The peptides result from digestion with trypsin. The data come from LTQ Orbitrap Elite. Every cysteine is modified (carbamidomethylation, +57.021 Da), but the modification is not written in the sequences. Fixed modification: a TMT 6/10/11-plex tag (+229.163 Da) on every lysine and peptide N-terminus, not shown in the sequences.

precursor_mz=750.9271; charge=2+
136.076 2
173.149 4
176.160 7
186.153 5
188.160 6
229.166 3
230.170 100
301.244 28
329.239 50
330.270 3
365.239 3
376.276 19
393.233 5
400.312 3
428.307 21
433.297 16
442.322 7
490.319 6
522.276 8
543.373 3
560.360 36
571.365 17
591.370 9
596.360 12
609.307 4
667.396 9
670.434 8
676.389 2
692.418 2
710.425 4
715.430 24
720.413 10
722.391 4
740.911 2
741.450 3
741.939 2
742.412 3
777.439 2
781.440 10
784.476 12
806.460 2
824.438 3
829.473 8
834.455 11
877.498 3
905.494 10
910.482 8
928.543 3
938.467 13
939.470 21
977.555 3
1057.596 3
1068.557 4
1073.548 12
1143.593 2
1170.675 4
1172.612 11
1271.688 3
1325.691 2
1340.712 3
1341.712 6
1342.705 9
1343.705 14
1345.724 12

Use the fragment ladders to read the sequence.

From precursor m/z 750.9271 and charge 2+, the neutral mass comes to 1499.840 Da.

y ions read from the C-terminal end; the starting point is water plus a proton (19.018):
y1 376.276: +357.258 = K(+229.16)
y2 433.297: +57.021 = G
y3 596.360: +163.063 = Y
y4 667.396: +71.036 = A
y5 781.440: +114.044 = N
y6 910.482: +129.042 = E
y7 1073.548: +163.066 = Y
y8 1172.612: +99.064 = V
Gap from the last y ion to MH+: 328.23 = V with the terminal +229.16

b series | from N-terminus | start H+ (1.007):
b1 329.239: +328.232 = V with the terminal +229.16
b2 428.307: +99.068 = V
b3 591.370: +163.063 = Y
b4 720.413: +129.043 = E
b5 834.455: +114.042 = N
b6 905.494: +71.039 = A
b7 1068.557: +163.063 = Y
From the final b ion to the full peptide (MH+, water subtracted): 414.28 = a gap that may be G + K(+229.16) (this step gives no order)

Peptide matched to the spectrum: VVYENAYGK, computed mass 1499.839 Da.

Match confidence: 0.99
Marked peaks: 376.28 = y1+, 433.30 = y2+, 596.36 = y3+, 667.40 = y4+, 781.44 = y5+, 910.48 = y6+, 1073.55 = y7+, 1172.61 = y8+, 329.24 = b1+, 428.31 = b2+, 591.37 = b3+, 720.41 = b4+, 834.46 = b5+, 905.49 = b6+, 1068.56 = b7+, 301.24 = a1+, 400.31 = a2+, 692.42 = a4+, 806.46 = a5+, 877.50 = a6+, 742.41 = precursor-NH3++, 136.08 = immonium Y, 230.17 = intact tag